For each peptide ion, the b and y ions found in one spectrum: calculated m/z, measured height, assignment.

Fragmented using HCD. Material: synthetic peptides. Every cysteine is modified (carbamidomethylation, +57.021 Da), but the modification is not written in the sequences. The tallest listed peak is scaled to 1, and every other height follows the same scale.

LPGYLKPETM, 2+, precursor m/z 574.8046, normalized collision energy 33
150.058, 0.14 <y1>
211.144, 0.10 <b2>
251.106, 0.15 <y2>
268.166, 0.04 <b3>
380.149, 0.01 <y3>
385.234, 0.01 <b7^2>
431.229, 0.17 <b4>
441.225, 0.01 <y7^2>
449.755, 0.01 <b8^2>
477.201, 0.30 <y4>
500.279, 0.02 <b9^2>
518.263, 1.00 <y9^2>
544.313, 0.02 <b5>
605.296, 0.14 <y5>
672.408, 0.02 <b6>
718.380, 0.10 <y6>
881.444, 0.07 <y7>
898.503, 0.02 <b8>
938.465, 0.24 <y8>
999.551, 0.01 <b9>
1035.518, 0.08 <y9>

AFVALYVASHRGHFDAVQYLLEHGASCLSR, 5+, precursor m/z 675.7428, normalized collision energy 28
175.119, 0.11 <y1>
219.113, 1.00 <b2>
318.181, 0.40 <b3>
389.218, 0.10 <b4>
444.211, 0.22 <y8^2>
565.275, 0.11 <y10^2>
621.817, 0.11 <y11^2>
622.298, 0.14 <y5>
657.339, 0.09 <b18^3>
693.335, 0.06 <y6>
703.348, 0.20 <y12^2>
749.388, 0.11 <b20^3>
750.356, 0.37 <y7>
767.378, 0.23 <y13^2>
772.715, 0.06 <y20^3>
818.401, 0.05 <y21^3>
836.423, 0.16 <b15^2>
847.412, 0.29 <y22^3>
852.430, 0.13 <y15^2>
871.091, 0.33 <y23^3>
871.942, 0.29 <b16^2>
887.415, 0.25 <y8>
904.114, 0.25 <y24^3>
909.944, 0.06 <y16^2>
918.470, 0.06 <b25^3>
921.476, 0.34 <b17^2>
922.503, 0.23 <b9>
958.468, 0.29 <y25^3>
985.505, 0.20 <b18^2>
1016.458, 0.11 <y9>
1067.037, 0.12 <b19^2>
1067.529, 0.10 <b29^3>
1129.542, 0.12 <y10>

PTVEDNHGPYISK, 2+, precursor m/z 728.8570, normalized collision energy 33
147.113, 0.27 <y1>
199.108, 0.58 <b2>
234.145, 1.00 <y2>
298.176, 0.13 <b3>
347.229, 0.27 <y3>
397.177, 0.02 <b7^2>
425.688, 0.08 <b8^2>
427.219, 0.14 <b4>
458.238, 0.02 <y8^2>
474.215, 0.03 <b9^2>
510.292, 0.06 <y4>
515.751, 0.03 <y9^2>
542.246, 0.31 <b5>
555.746, 0.28 <b10^2>
580.273, 0.11 <y10^2>
607.345, 0.30 <y5>
612.288, 0.07 <b11^2>
629.807, 0.32 <y11^2>
655.804, 0.02 <b12^2>
656.289, 0.11 <b6>
664.366, 0.70 <y6>
680.331, 0.33 <y12^2>
793.348, 0.19 <b7>
801.425, 0.27 <y7>
850.369, 0.19 <b8>
915.468, 0.24 <y8>
1030.495, 0.31 <y9>
1110.485, 0.25 <b10>
1159.538, 0.45 <y10>
1223.569, 0.24 <b11>
1258.606, 0.32 <y11>
1310.601, 0.02 <b12>
1359.654, 0.18 <y12>

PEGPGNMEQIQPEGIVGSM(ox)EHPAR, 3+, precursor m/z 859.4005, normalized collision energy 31
175.119, 0.25 <y1>
227.103, 0.56 <b2>
246.156, 0.06 <y2>
284.124, 1.00 <b3>
343.209, 0.92 <y3>
422.193, 0.08 <y7^2>
438.198, 0.09 <b5>
450.703, 0.18 <y8^2>
480.268, 0.39 <y4>
500.237, 0.31 <y9^2>
552.241, 0.36 <b6>
585.290, 0.11 <y11^2>
609.310, 0.16 <y5>
683.282, 0.31 <b7>
698.338, 0.73 <y13^2>
812.324, 0.29 <b8>
843.378, 0.12 <y7>
900.399, 0.92 <y8>
940.383, 0.67 <b9>
999.468, 0.67 <y9>
1053.467, 0.58 <b10>
1112.552, 0.09 <y10>
1169.573, 0.26 <y11>
1181.526, 0.61 <b11>
1298.616, 0.08 <y12>
1395.669, 0.70 <y13>
1464.642, 0.07 <b14>

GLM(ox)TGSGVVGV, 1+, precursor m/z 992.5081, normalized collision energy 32
118.086, 0.03 <y1>
171.113, 0.26 <b2>
175.108, 0.10 <y2>
274.176, 0.35 <y3>
318.148, 1.00 <b3>
419.196, 0.37 <b4>
476.217, 0.28 <b5>
563.249, 0.22 <b6>
620.271, 0.40 <b7>
675.367, 0.12 <y8>
719.339, 0.69 <b8>
818.408, 0.16 <b9>

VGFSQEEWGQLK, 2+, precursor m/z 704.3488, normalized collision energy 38
147.113, 0.45 <y1>
157.097, 0.36 <b2>
260.197, 0.50 <y2>
304.166, 0.17 <b3>
388.255, 0.20 <y3>
391.198, 0.05 <b4>
445.277, 1.00 <y4>
631.356, 0.86 <y5>
760.399, 0.43 <y6>
889.441, 0.50 <y7>
1017.500, 0.10 <y8>
1104.532, 0.39 <y9>
1251.600, 0.05 <y10>
1308.622, 0.11 <y11>

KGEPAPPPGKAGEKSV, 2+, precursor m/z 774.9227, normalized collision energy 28
315.166, 0.03 <b3>
333.213, 0.02 <y3>
483.256, 0.05 <b5>
533.798, 0.01 <y11^2>
580.309, 0.01 <b6>
590.314, 0.01 <y6>
617.843, 0.01 <y13^2>
672.867, 0.14 <b14^2>
682.364, 0.01 <y14^2>
710.875, 0.02 <y15^2>
716.383, 0.04 <b15^2>
775.431, 1.00 <y8>
872.484, 0.01 <y9>
959.531, 0.01 <b10>
969.536, 0.01 <y10>
1030.568, 0.01 <b11>
1066.589, 0.07 <y11>
1216.632, 0.01 <b13>
1234.679, 0.03 <y13>

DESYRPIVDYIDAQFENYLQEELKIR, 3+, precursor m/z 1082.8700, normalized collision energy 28
175.119, 0.48 <y1>
245.077, 0.14 <b2>
288.203, 0.52 <y2>
332.109, 0.07 <b3>
416.298, 0.45 <y3>
458.267, 0.07 <y7^2>
480.743, 0.04 <b8^2>
514.809, 0.23 <y8^2>
529.382, 0.38 <y4>
538.256, 0.19 <b9^2>
596.340, 0.29 <y9^2>
619.788, 0.49 <b10^2>
651.273, 0.47 <b5>
653.362, 0.51 <y10^2>
658.425, 0.41 <y5>
676.330, 0.28 <b11^2>
717.883, 0.33 <y11^2>
733.844, 0.72 <b12^2>
769.362, 0.43 <b13^2>
787.467, 0.60 <y6>
791.417, 0.61 <y12^2>
833.391, 0.28 <b14^2>
855.446, 0.26 <y13^2>
861.410, 0.26 <b7>
890.965, 0.63 <y14^2>
906.926, 0.32 <b15^2>
915.526, 0.91 <y7>
948.479, 0.20 <y15^2>
960.479, 0.53 <b8>
971.447, 0.11 <b16^2>
1005.021, 0.07 <y16^2>
1028.610, 1.00 <y8>
1075.505, 0.96 <b9>
1086.552, 0.26 <y17^2>
1110.000, 0.54 <b18^2>
1144.066, 0.06 <y18^2>
1166.542, 0.04 <b19^2>
1191.673, 0.41 <y9>
1238.569, 0.73 <b10>
1295.093, 0.04 <b21^2>
1298.668, 0.09 <y21^2>
1305.716, 0.66 <y10>
1351.653, 0.64 <b11>
1416.156, 0.04 <b23^2>
1434.759, 0.65 <y11>
1466.680, 0.58 <b12>
1536.745, 0.11 <b25^2>
1537.717, 0.48 <b13>
1581.827, 0.55 <y12>
1665.776, 0.37 <b14>
1709.886, 0.13 <y13>
1780.923, 0.05 <y14>
1812.844, 0.08 <b15>
1895.950, 0.07 <y15>
1941.886, 0.06 <b16>

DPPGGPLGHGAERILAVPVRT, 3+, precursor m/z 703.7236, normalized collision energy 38
120.066, 0.03 <y1>
213.087, 0.30 <b2>
276.167, 0.03 <y2>
310.140, 0.07 <b3>
367.161, 0.03 <b4>
375.235, 0.01 <y3>
424.183, 0.03 <b5>
472.288, 0.16 <y4>
512.835, 0.05 <y9^2>
571.356, 0.04 <y5>
577.356, 0.01 <y10^2>
612.875, 0.02 <y11^2>
634.320, 0.01 <b7>
641.385, 0.18 <y12^2>
642.393, 0.09 <y6>
691.341, 0.01 <b8>
709.915, 0.14 <y13^2>
738.426, 0.26 <y14^2>
755.477, 0.07 <y7>
794.968, 0.07 <y15^2>
843.494, 0.18 <y16^2>
868.561, 0.04 <y8>
872.005, 0.16 <y17^2>
900.516, 0.49 <y18^2>
949.042, 1.00 <y19^2>
1024.663, 0.01 <y9>

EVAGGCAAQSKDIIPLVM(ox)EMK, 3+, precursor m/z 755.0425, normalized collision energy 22
147.113, 0.03 <y1>
229.118, 0.20 <b2>
300.155, 0.04 <b3>
357.177, 0.02 <b4>
432.222, 0.70 <y7^2>
488.764, 0.10 <y8^2>
530.248, 0.05 <b11^2>
554.231, 0.06 <y4>
587.761, 0.11 <b12^2>
644.304, 0.16 <b13^2>
653.300, 0.08 <y5>
666.867, 0.02 <y11^2>
700.846, 0.12 <b14^2>
710.383, 0.03 <y12^2>
749.372, 0.22 <b15^2>
774.412, 0.04 <y13^2>
809.931, 0.02 <y14^2>
845.449, 0.05 <y15^2>
855.448, 0.03 <b17^2>
863.437, 1.00 <y7>
925.465, 0.06 <y16^2>
953.975, 0.08 <y17^2>
976.521, 0.11 <y8>
982.486, 0.21 <y18^2>
1018.005, 0.56 <y19^2>
1059.489, 0.03 <b11>
1174.516, 0.02 <b12>
1287.600, 0.05 <b13>
1400.684, 0.06 <b14>

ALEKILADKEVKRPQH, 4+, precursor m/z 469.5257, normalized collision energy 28
156.077, 0.36 <y1>
185.128, 0.36 <b2>
269.148, 0.01 <y4^2>
314.171, 0.04 <b3>
333.196, 0.03 <y5^2>
334.721, 0.01 <b6^2>
341.202, 0.17 <y8^3>
370.239, 0.01 <b7^2>
379.544, 0.08 <y9^3>
381.188, 0.07 <y3>
382.730, 0.19 <y6^2>
403.223, 0.08 <y10^3>
440.918, 0.08 <y11^3>
442.266, 0.05 <b4>
447.251, 0.18 <y7^2>
478.612, 0.10 <y12^3>
498.972, 0.02 <b13^3>
511.299, 0.33 <y8^2>
521.311, 0.44 <y13^3>
531.323, 0.01 <b14^3>
537.289, 0.04 <y4>
555.350, 0.18 <b5>
564.325, 1.00 <y14^3>
568.812, 0.36 <y9^2>
574.009, 0.18 <b15^3>
602.019, 0.47 <y15^3>
604.331, 0.55 <y10^2>
660.873, 0.54 <y11^2>
665.384, 0.08 <y5>
668.434, 0.08 <b6>
717.415, 0.46 <y12^2>
739.471, 0.02 <b7>
764.453, 0.05 <y6>
781.462, 0.09 <y13^2>
845.984, 0.01 <y14^2>
854.498, 0.04 <b8>
893.495, 0.05 <y7>

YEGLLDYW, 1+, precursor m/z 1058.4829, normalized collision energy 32
205.097, 0.14 <y1>
293.113, 0.48 <b2>
350.135, 1.00 <b3>
368.160, 0.30 <y2>
463.219, 0.35 <b4>
576.303, 0.07 <b5>
691.330, 0.17 <b6>

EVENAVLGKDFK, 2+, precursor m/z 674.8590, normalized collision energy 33
147.113, 0.41 <y1>
229.118, 0.34 <b2>
294.181, 0.75 <y2>
358.161, 0.06 <b3>
409.208, 0.24 <y3>
496.282, 0.07 <y9^2>
537.303, 0.15 <y4>
543.241, 0.23 <b5>
560.803, 0.18 <y10^2>
594.325, 0.65 <y5>
610.338, 0.06 <y11^2>
707.409, 1.00 <y6>
806.477, 0.68 <y7>
877.514, 0.39 <y8>
991.557, 0.49 <y9>
1055.537, 0.23 <b10>
1120.600, 0.58 <y10>
1202.605, 0.07 <b11>

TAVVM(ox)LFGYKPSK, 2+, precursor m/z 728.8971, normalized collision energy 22
147.113, 0.14 <y1>
173.092, 0.27 <b2>
234.145, 0.04 <y2>
272.160, 0.55 <b3>
331.198, 1.00 <y3>
371.229, 0.24 <b4>
459.293, 0.31 <y4>
470.269, 0.03 <y8^2>
518.264, 0.17 <b5>
543.786, 0.07 <y9^2>
593.320, 0.71 <y10^2>
622.356, 0.21 <y5>
631.348, 0.25 <b6>
642.855, 0.75 <y11^2>
678.373, 0.12 <y12^2>
679.377, 0.58 <y6>
778.417, 0.15 <b7>
826.446, 0.55 <y7>
835.438, 0.08 <b8>
939.530, 0.36 <y8>
998.502, 0.23 <b9>
1086.565, 0.45 <y9>
1126.597, 0.14 <b10>
1185.634, 0.32 <y10>
1284.702, 0.06 <y11>
1310.681, 0.07 <b12>